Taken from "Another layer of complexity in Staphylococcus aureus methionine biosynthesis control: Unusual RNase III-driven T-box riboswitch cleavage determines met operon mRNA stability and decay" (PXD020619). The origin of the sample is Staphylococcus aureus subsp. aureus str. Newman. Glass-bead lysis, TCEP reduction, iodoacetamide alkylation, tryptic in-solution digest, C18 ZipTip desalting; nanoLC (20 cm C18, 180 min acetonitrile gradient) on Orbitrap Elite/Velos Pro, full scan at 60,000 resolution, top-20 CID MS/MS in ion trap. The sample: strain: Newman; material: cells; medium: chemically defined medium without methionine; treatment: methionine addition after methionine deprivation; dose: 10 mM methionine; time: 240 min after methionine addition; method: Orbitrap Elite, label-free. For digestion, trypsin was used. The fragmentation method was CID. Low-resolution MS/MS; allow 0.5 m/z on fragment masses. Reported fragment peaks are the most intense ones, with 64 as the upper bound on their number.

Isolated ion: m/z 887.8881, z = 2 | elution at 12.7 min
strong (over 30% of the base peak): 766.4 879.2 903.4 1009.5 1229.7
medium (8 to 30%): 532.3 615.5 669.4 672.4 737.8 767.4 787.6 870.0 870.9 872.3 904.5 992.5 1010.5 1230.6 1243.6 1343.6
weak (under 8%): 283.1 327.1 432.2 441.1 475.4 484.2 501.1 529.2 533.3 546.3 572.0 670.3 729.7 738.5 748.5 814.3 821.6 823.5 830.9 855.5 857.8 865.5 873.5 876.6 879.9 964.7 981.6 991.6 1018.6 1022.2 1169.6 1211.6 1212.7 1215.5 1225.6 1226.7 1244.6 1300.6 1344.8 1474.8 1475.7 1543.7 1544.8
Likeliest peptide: (cam)-GSVMNPNDHPHGGGEGR [80%]
Fragment matches: b3-H2O+ at 283.1 | b4+ at 432.2 | b5-NH3+ at 529.2 | y6+ at 532.3 | y6+ isotope at 533.3 | b5+ at 546.3 | y12++ or a6+ at 615.5 | y7+ at 669.4 | y7+ isotope at 670.3 | y13++ at 672.4 | y14++ at 737.8 | y8-H2O+ at 748.5 | y8+ at 766.4 | y8+ isotope at 767.4 | y15++ at 787.6 | y16++ at 830.9 | b8-NH3+ at 855.5 | b8+ at 872.3 | b8+ isotope at 873.5 | precursor-H2O++ at 879.2 | y9+ at 903.4 | y9+ isotope at 904.5 | a9+ at 981.6 | b9-H2O+ at 991.6 | b9-NH3+ at 992.5 | b9+ at 1009.5 | b9+ isotope at 1010.5 | y10+ at 1018.6 | y12-H2O+ at 1211.6 | b11-H2O+ at 1225.6 | y12+ at 1229.7 | y12+ isotope at 1230.6 | b11+ at 1243.6 | b11+ isotope at 1244.6 | b12+ at 1300.6 | y13+ at 1343.6 | y13+ isotope at 1344.8 | y14+ at 1474.8 | y14+ isotope at 1475.7 | b15+ at 1543.7 | b15+ isotope at 1544.8